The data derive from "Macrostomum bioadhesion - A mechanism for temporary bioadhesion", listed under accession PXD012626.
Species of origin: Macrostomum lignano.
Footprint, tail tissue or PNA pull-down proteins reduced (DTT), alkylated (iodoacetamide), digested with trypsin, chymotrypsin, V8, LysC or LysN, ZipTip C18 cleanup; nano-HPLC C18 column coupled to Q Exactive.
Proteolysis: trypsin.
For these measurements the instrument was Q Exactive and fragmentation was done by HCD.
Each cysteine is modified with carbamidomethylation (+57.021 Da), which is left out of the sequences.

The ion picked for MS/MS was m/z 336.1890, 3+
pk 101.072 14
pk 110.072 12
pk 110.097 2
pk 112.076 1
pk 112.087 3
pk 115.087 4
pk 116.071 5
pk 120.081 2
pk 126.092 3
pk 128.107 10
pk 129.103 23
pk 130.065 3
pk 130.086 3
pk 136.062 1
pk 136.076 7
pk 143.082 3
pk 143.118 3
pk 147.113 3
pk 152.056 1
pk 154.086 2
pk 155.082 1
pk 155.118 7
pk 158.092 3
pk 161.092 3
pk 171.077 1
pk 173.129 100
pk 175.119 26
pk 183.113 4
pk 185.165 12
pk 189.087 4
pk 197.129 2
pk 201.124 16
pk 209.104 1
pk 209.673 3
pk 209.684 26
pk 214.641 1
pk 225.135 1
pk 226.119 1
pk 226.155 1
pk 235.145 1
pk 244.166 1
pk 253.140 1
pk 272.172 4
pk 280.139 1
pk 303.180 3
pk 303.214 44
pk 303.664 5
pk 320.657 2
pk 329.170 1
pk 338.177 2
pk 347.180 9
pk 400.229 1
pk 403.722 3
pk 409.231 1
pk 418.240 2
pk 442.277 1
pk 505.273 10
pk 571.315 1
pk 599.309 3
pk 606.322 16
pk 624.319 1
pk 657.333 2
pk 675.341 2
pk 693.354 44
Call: TVISTSDKR (confidence 99%)
Modified residues: none
Elemental formula: C41H75N13O16
Error: -0.3 ppm
Share of listed intensity explained: 62%
Order taken from the database: T1-V2
Identified fragments:
  175.119 y1 +R
  303.214 y2 +K
  418.240 y3 +D
  505.273 y4 +S
  253.140 y4++
  606.322 y5 +T
  303.664 y5++
  693.354 y6 +S
  347.180 y6++
  403.722 y7++ +I
  201.124 b2 +TV
  158.092 y1-NH3
  400.229 y3-H2O
  675.341 y6-H2O
  338.177 y6-H2O++
  183.113 b2-H2O
  173.129 a2
  161.092 internal ST-CO
  171.077 internal ST-H2O
  189.087 internal ST
  112.087 immonium R-NH3